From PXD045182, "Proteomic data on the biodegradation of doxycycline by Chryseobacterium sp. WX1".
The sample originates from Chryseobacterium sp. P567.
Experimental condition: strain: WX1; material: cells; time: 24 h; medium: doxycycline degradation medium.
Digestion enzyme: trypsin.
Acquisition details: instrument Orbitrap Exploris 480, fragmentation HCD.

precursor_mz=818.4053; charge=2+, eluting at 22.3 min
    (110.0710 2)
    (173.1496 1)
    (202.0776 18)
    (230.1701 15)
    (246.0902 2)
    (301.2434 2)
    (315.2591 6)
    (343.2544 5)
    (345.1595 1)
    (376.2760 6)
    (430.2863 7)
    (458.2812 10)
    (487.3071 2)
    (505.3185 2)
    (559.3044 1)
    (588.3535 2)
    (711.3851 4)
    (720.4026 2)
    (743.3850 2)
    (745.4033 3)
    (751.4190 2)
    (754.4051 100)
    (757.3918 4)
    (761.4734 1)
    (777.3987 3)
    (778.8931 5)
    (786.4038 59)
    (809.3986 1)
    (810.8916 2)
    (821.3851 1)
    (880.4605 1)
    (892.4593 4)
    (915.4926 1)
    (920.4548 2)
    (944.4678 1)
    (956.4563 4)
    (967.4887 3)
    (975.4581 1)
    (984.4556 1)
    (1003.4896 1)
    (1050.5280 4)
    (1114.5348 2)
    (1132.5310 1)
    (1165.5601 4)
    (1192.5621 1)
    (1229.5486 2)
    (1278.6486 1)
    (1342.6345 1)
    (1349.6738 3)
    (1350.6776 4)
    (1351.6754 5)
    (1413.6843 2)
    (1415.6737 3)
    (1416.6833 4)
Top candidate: [TMT6plex]-IDM[Oxidation]SEYM[Oxidation]EK[TMT6plex] [0.90]
Elemental formula: C64[13C]8H116N12[15N]2O24S2; Theoretical neutral mass: 1634.7937 Da; Mass error: +1.4 ppm; Bonds covered: 7 of 8; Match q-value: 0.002; Observed mass: 1634.796 Da; Order not fixed by the main ion series: M3-S4
Peak annotations: 786.4038 [parent-CH4SO^2+], 230.1701 [intact tag], 458.2812 [b2], 430.2863 [a2], 315.2591 [a1], 376.2760 [y1], 343.2544 [b1], 757.3918 [b5-CH4SO], 956.4563 [a6], 967.4887 [y6-CH4SO], 505.3185 [y2], 588.3535 [y3-CH4SO], 1114.5348 [y7-CH4SO], 751.4190 [y4-CH4SO], 920.4548 [b6-CH4SO], 1229.5486 [y8-CH4SO], 487.3071 [y2-H2O], 880.4605 [y5-CH4SO], 821.3851 [b5], 809.3986 [parent-H2O^2+], 944.4678 [y5], 984.4556 [b6]